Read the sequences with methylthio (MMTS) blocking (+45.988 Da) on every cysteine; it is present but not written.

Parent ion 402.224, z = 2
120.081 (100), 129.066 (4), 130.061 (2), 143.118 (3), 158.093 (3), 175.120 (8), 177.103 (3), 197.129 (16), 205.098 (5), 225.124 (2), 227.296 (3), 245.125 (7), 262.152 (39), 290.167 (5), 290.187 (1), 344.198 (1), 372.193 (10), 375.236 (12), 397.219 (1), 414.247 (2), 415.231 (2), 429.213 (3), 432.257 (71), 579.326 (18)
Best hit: (-18.01)-EIFGISR
Assignment confidence: 75%
Lower-ranked matches: nothing close
Measured neutral mass: 802.433 Da
Labelled peaks:
120.081: immonium F
158.093: y1-17
175.120: y1
177.103: int(FG-28)
197.129: a2
205.098: int(FG)
225.124: b2
245.125: y2-17
262.152: y2
290.167: y5^2+
344.198: a3
372.193: b3
375.236: y3
414.247: y4-18
415.231: y4-17
429.213: b4
432.257: y4
579.326: y5

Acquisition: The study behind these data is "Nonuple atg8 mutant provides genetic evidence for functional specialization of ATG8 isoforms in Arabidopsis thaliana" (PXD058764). Species: Arabidopsis thaliana. Sample details: strain: Col-0; material: seedlings, 7-day-old; extract: streptavidin pull-down of biotinylated proteins, on-bead trypsin digest. Proteins were cut into peptides with trypsin. How were the spectra acquired? On Orbitrap Exploris 480, using HCD.